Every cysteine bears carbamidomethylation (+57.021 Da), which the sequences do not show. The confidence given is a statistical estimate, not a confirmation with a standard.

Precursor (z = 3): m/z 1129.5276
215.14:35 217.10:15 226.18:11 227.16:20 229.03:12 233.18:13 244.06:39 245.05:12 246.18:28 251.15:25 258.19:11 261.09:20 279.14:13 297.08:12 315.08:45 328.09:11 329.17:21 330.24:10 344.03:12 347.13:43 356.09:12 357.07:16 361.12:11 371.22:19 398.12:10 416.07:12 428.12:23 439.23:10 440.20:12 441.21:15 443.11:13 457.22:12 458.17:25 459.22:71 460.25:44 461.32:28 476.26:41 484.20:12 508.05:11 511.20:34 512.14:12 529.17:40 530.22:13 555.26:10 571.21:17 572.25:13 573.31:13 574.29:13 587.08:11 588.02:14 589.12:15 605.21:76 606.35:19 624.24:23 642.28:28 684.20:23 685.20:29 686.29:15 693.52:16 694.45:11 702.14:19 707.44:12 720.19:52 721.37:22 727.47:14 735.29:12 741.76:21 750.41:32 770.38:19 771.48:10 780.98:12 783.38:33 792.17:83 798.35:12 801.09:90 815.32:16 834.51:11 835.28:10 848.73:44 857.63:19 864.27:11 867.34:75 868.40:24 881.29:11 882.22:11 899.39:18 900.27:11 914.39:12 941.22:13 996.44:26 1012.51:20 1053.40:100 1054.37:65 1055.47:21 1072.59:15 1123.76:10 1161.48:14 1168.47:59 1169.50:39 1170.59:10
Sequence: TINEAIQELKDEDTLLFMNDGEFDEETAR (99%)
Elemental formula: C144H224N36O56S
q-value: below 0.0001
Protein's organism: Bacillus subtilis
Order not shown by the fragments: T1-I2, K10-D13, L16-N19, A28-R29
Ion assignments: 1053.40 y9, 801.09 b14(2+), 605.21 y5, 867.34 y7, 459.22 y4-NH3, 1054.37 y9 M+1, 1168.47 y10, 720.19 y6, 347.13 y3, 476.26 y4, 529.17 b5, 1169.50 y10 M+1, 215.14 b2, 511.20 b5-H2O, 750.41 b13(2+), 642.28 b6, 246.18 y2, 996.44 y8, 458.17 b4, 868.40 y7 M+1, 624.24 b6-H2O, 721.37 y6 M+1, 329.17 b3, 1012.51 b9, 857.63 b15(2+), 606.35 y5 M+1, 770.38 b7, 899.39 b8, 530.22 b5 M+1, 512.14 b5-H2O M+1, 440.20 b4-H2O, 900.27 b8 M+1, 771.48 b7 M+1

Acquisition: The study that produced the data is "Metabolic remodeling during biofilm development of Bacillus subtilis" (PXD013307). Organism of origin: Bacillus subtilis subsp. subtilis NCIB 3610 = ATCC 6051 = DSM 10. The sample: strain: NCIB 3610; material: pellicle biofilm cells; time: 28 h. The protease used was trypsin. Which fragmentation method? HCD. Fragment tolerance: 0.5 m/z.